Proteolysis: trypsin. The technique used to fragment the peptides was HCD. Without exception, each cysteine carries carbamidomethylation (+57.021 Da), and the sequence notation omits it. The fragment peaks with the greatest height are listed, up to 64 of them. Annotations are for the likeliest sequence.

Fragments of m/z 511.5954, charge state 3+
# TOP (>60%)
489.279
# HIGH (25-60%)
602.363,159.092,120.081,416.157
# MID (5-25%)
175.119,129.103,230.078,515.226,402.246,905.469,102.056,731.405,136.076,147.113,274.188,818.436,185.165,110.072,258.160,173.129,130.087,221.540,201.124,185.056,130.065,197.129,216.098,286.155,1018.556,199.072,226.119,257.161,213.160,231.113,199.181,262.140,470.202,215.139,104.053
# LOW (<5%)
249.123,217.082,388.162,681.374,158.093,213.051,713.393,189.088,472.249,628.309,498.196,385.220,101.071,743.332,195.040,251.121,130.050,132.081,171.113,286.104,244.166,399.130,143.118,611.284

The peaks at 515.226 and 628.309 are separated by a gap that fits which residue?
That is a gap of 113.083, so it matches leucine or isoleucine (L/I) (residue mass 113.084).

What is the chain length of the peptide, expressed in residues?
Peptide length = 13 residues.

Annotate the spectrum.
- 175.119: y(1)
- 274.188: y(2)
- 402.246: y(3)
- 489.279: y(4)
- 602.363: y(5)
- 731.405: y(6)
- 818.436: y(7)
- 905.469: y(8)
- 1018.556: y(9)
- 230.078: b(2)
- 416.157: b(3)
- 515.226: b(4)
- 628.309: b(5)
- 158.093: y(1)-NH3
- 257.161: y(2)-NH3
- 385.220: y(3)-NH3
- 472.249: y(4)-NH3
- 713.393: y(6)-H2O
- 213.051: b(2)-NH3
- 399.130: b(3)-NH3
- 498.196: b(4)-NH3
- 611.284: b(5)-NH3
- 388.162: a(3)
- 173.129: int LS-CO
- 185.165: int VL-CO
- 189.088: int SE-CO
- 199.072: int SE-H2O
- 201.124: int LS
- 213.160: int VL
- 216.098: int SQ
- 217.082: int SE
- 258.160: int WV-CO
- 286.155: int WV
- 101.071: Q immonium
- 102.056: E immonium
- 159.092: W immonium

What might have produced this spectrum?
DNWVLSSEISQVR
Certainty: firm, 99%
Competing matches: none in contention

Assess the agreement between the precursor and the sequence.
The error is +0.8 ppm, given a calculated m/z of 511.5950.